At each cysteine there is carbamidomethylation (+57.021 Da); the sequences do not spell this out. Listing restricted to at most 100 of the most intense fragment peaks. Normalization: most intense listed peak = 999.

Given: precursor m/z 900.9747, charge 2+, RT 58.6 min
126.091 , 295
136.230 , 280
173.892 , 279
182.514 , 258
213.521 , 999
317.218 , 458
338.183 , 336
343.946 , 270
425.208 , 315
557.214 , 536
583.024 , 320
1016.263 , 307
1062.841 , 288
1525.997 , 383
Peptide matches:
#1 SIHSFQNLGIQCVK(+42.01)K [55%]
#2 SIHSFQNLGIQCVKK(+42.01) [5%]
The doubt is over which residue is modified.
Fragment annotation (top candidate): immonium K(ac)-NH3 = 126.091, y(2) = 317.218, b(3) = 338.183, b(4) = 425.208

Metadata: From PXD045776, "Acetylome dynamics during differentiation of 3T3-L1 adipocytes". Source organism: Mus musculus. Protease for the digest: trypsin. The experiment used Q Exactive HF as its mass spectrometer.